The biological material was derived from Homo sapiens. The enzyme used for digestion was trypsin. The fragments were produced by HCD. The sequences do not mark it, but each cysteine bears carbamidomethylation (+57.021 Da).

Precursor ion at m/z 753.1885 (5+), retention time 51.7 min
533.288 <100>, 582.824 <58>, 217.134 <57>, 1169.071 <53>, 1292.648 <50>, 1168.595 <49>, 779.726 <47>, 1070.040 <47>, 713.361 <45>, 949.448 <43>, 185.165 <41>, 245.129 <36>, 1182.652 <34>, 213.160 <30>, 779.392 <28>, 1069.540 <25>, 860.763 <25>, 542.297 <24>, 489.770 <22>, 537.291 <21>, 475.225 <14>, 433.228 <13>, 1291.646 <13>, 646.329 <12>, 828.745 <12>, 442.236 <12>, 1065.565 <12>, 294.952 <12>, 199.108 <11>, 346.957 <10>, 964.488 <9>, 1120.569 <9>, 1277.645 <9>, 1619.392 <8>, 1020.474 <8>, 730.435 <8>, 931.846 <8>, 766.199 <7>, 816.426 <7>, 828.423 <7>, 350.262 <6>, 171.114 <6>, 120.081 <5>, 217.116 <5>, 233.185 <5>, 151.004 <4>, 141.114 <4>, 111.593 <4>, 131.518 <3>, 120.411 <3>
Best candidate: MRPHIFTLSVPFPTPLEAEIAHGSLAPDAEPHQR (very likely)
Mass error: -2.3 ppm; Cleavages seen: 10 of 33; Taxon: Homo sapiens; Neutral mass: 3760.906 Da
Ion assignments:
imm. F 120.08
internal PT-CO 171.11
internal PT 199.11
internal PF-CO 217.13
internal PF 245.13
b7-H2O++ 433.23
b7++ 442.24
y8++ 475.23
b8-H2O++ 489.77
b9-H2O++ 533.29
y4 537.29
b9++ 542.30
b10-H2O++ 582.82
y20+++ 713.36
y22+++ 779.39
y22+++ 13C 779.73
y23+++ 828.42
y24+++ 860.76
y8 949.45
y9 1020.47
b9-H2O 1065.57
y20++ 1069.54
y20++ 13C 1070.04
y22++ 1168.60
b10 1182.65
y12 1277.65